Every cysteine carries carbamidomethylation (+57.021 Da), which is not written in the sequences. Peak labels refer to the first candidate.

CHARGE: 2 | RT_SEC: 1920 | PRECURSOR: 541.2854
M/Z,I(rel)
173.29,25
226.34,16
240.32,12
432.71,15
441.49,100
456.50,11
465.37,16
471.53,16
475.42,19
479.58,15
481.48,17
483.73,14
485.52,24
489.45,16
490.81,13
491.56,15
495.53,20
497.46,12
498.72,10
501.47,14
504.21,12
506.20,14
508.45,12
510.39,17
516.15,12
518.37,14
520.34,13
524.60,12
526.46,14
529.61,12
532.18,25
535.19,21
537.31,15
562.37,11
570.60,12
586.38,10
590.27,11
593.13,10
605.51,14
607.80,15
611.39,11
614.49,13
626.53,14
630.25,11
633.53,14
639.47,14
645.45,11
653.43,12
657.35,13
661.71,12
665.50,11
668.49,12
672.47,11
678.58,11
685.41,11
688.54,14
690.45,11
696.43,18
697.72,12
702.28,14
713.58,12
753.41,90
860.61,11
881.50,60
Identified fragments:
a(2) 173.29
y(8)^2 441.49
b(6) 590.27
y(5) 639.47
y(6) 696.43
y(7) 753.41
y(8) 881.50
Proposed peptide: TVKGGFSETR [99%]
Mods: none; Molecular formula: C46H76N14O16; Calculated monoisotopic mass: 1080.5564 Da; Precursor error: -0.1 ppm; Explained intensity: 29%; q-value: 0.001; Source protein: Band 4.1-like protein 1 isoform X1 (EPB41L1, A0ABM5G606); Measured neutral mass: 1080.556 Da; Residues whose order the peaks leave open: T1-V2, S7-R10

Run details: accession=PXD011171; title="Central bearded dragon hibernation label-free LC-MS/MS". The sample was prepared from Pogona vitticeps. Cleavage enzyme: trypsin. For these measurements the instrument was Orbitrap Fusion Lumos. The fragment scans are low resolution (about ±0.5 m/z).